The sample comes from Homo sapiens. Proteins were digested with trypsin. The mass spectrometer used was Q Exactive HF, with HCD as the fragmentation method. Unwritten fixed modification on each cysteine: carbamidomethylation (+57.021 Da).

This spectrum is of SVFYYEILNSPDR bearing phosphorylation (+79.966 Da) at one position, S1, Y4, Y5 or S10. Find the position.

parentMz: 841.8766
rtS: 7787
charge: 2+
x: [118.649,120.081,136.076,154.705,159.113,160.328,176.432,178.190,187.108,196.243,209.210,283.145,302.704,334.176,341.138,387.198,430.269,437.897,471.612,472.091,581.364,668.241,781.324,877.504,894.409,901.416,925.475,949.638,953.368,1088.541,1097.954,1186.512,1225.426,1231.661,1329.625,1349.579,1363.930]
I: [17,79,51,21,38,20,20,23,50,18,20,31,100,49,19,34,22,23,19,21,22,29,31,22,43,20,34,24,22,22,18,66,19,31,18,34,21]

Ion evidence (y5 at 668.241, y6 at 781.324 and y7 at 894.409) fits S10, not Y5. Localization to S10 is in line with y6 at 781.324, y7 at 894.409 and y9 at 1186.512; localization to Y4 is not. The evidence from b2 at 187.108, b3 at 334.176 and y9 at 1186.512 fits S10 and not S1. The site turns out to be S10: SVFYYEILNS[Phospho]PDR.

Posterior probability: 0.99
Peak annotations: 120.08 [Imm-F] | 136.08 [Imm-Y] | 159.11 [a2] | 187.11 [b2] | 334.18 [b3] | 387.20 [y3] | 668.24 [y5] | 781.32 [y6] | 894.41 [y7] | 925.48 [y8-H3PO4] | 1088.54 [y9-H3PO4] | 1186.51 [y9] | 1349.58 [y10]